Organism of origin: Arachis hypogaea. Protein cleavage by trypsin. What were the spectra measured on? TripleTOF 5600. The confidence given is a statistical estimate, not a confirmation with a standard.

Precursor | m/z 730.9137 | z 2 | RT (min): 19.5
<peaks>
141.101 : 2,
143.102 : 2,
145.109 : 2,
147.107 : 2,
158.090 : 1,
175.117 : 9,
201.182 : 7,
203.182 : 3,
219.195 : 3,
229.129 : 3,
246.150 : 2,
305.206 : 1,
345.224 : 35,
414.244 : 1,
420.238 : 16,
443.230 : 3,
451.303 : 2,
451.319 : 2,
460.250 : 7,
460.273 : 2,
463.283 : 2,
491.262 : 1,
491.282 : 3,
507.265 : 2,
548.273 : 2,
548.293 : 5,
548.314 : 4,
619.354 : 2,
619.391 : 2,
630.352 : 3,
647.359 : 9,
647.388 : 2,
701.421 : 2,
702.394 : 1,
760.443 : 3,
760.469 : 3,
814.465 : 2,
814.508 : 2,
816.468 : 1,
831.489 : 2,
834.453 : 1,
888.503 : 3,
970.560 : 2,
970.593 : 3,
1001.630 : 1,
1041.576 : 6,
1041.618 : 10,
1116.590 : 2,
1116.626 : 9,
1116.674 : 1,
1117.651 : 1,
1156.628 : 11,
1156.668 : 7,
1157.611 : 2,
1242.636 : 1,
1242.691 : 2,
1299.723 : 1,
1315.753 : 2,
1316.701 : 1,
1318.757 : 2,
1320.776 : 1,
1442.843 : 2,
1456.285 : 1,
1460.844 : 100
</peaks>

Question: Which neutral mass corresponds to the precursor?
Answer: With 1.00728 as the proton mass, (m/z − 1.00728) × 2 = 1459.813 Da.

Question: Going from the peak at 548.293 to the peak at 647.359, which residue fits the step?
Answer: The separation is 99.066, consistent with valine (V) at residue mass 99.068.

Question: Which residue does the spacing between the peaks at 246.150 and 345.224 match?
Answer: The difference is 99.074, which corresponds to valine (V), residue mass 99.068.

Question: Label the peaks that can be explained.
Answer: 175.117 y1 | 246.150 y2 | 345.224 y3 | 460.250 y4 | 630.352 y6 | 814.465 y8 | 970.560 y10 | 1041.618 y11 | 420.238 b1 | 491.282 b2 | 548.293 b3 | 647.359 b4 | 760.443 b5 | 831.489 b6 | 888.503 b7 | 1116.626 b9 | 158.090 y1-NH3 | 229.129 y2-NH3 | 443.230 y4-NH3 | 463.283 a2

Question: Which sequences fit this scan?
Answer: [+304.2054]-DAGVIAGLN[+0.9840]VAR
Confidence: 99%

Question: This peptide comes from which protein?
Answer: Luminal-binding protein (Ahy_B03g064609, A0A444ZZY1), residues 192 to 203; the same sequence is also encoded elsewhere (other genes: 3).